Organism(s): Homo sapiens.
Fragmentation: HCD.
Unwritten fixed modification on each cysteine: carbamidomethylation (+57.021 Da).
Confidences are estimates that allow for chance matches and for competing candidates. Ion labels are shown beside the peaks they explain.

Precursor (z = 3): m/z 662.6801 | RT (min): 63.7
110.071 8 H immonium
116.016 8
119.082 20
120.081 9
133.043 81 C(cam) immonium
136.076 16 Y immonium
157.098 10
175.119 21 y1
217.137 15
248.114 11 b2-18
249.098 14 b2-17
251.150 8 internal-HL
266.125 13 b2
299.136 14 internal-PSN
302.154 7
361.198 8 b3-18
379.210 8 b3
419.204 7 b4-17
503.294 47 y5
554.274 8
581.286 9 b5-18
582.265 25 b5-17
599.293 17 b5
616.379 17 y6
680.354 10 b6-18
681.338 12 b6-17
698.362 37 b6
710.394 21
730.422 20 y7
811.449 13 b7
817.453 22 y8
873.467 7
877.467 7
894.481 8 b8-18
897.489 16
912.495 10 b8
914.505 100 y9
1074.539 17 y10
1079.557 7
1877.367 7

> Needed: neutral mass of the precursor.
1985.018 Da. Working: subtract the proton mass 1.00728 from the m/z, then multiply by 3.

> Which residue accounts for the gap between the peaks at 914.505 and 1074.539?
Peak-to-peak difference 160.034; matches cysteine (C) with carbamidomethylation, residue mass 160.031.

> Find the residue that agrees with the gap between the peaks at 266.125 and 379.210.
The two peaks differ by 113.085; this matches leucine or isoleucine (L/I), residue mass 113.084.

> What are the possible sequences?
QHLGYVLTCPSNLGTGLR (confidence 0.99)

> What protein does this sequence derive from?
Creatine kinase M-type (CKM, P06732), residues 275 to 292.

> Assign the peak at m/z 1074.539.
The peak at m/z 1074.539 is y10: the last 10 residues (CPSNLGTGLR), charge 1+.

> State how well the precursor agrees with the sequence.
The calculated m/z equals 662.6790; accordingly, the error equals +1.6 ppm.

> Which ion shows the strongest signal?
m/z 914.505, ion y9, the last 9 residues (PSNLGTGLR), charge 1+.